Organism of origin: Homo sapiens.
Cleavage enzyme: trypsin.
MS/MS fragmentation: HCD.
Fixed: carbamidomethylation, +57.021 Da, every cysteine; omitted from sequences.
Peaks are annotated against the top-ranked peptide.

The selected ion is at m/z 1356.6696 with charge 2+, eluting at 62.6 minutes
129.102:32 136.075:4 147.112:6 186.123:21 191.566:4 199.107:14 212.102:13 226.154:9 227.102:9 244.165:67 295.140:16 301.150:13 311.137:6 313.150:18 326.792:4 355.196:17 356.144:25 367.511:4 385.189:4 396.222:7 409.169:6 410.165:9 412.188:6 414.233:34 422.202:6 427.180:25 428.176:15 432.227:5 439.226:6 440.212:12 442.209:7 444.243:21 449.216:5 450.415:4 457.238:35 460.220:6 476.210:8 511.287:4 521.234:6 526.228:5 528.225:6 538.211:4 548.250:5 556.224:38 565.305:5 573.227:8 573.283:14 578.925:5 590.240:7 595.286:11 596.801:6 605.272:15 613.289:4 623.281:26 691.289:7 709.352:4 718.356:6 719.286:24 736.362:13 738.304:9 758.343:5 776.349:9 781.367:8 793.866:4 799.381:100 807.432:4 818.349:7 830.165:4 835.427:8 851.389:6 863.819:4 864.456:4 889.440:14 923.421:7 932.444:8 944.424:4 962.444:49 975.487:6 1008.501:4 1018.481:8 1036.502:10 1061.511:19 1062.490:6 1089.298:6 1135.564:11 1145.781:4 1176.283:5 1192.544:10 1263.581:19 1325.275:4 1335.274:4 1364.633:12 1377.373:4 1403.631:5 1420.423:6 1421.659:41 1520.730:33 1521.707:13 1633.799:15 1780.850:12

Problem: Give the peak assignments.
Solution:
y7: 799.381
y2: 244.165
y8: 962.444
y13: 1421.659
int PEEAE: 556.224
b4: 457.238
y14: 1520.730
a1: 129.102
int PNTYF: 623.281
int PEE: 356.144
int PEEA: 427.180
y4: 444.243
a2: 186.123
y9: 1061.511
y11: 1263.581
int PNT: 313.150
y3-H2O: 355.196
int PNT-H2O: 295.140
y15: 1633.799
int DPNT: 428.176
y5: 573.283
int PE-CO: 199.107
int GKD: 301.150
int PN: 212.102
int PNTYFI: 736.362
b4-NH3: 440.212
y12: 1364.633
y10: 1192.544
y2-H2O: 226.154
int PE: 227.102
y7-H2O: 781.367
b8: 932.444
int PNTY: 476.210
b9-NH3: 1062.490
y1: 147.112
b4-H2O: 439.226
int TYF: 412.188
int YF: 311.137
y13-H2O: 1403.631
int NTYF: 526.228
y8-H2O: 944.424
imm(Y): 136.075

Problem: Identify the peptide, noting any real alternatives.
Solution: [Carbamyl]-LGKDPNTYFIVGTAMVYPEEAEPK
Confidence in the match: very strong, 98%

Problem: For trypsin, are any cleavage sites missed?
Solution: Missed cleavages: 1; C-terminal to K3.

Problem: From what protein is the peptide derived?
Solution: DNA damage-binding protein 1 (DDB1, Q16531), residues 821 to 844.